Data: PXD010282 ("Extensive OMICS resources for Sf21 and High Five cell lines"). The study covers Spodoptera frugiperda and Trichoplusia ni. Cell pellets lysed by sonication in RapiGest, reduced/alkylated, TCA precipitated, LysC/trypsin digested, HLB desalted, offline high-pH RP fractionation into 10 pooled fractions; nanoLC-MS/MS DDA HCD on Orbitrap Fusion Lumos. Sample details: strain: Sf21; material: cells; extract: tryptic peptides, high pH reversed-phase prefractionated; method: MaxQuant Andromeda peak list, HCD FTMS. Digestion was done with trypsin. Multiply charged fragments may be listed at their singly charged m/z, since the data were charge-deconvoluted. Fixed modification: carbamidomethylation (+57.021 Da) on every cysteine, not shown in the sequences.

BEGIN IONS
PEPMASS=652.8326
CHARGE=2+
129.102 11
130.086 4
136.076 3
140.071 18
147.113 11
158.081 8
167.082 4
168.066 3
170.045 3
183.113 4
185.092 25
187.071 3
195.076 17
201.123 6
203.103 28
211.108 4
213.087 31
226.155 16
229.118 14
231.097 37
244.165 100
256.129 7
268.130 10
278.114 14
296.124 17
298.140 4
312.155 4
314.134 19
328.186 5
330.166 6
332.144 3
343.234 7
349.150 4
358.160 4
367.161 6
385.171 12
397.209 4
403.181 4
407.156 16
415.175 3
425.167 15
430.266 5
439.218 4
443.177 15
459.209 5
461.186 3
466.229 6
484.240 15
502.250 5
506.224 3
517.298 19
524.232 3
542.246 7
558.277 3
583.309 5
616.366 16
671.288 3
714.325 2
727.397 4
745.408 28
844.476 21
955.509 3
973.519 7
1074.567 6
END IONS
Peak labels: 147.113 is y(1) +K | 244.165 is y(2) +P | 343.234 is y(3) +V | 430.266 is y(4) +S | 517.298 is y(5) +S | 616.366 is y(6) +V | 745.408 is y(7) +E | 844.476 is y(8) +V | 973.519 is y(9) +E | 1074.567 is y(10) +T | 231.097 is b(2) +ET | 332.144 is b(3) +T | 461.186 is b(4) +E | 129.102 is y(1)-H2O | 130.086 is y(1)-NH3 | 226.155 is y(2)-H2O | 727.397 is y(7)-H2O | 955.509 is y(9)-H2O | 213.087 is b(2)-H2O | 314.134 is b(3)-H2O | 443.177 is b(4)-H2O | 542.246 is b(5)-H2O | 671.288 is b(6)-H2O | 203.103 is a(2) | 201.123 is internal EV-CO | 211.108 is internal EV-H2O | 229.118 is internal EV | 312.155 is internal TEV-H2O | 328.186 is internal VEV | 330.166 is internal TEV | 358.160 is internal EVE | 403.181 is internal EVSS | 459.209 is internal TEVE
Peptide: ETTEVEVSSVPK 99%
Modified residues: none
Formula: C55H93N13O23
Monoisotopic mass: 1303.6507 Da
Cleavages seen: 10 of 11
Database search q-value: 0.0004
Precursor neutral mass: 1303.651 Da
Order taken from the database: E1-T2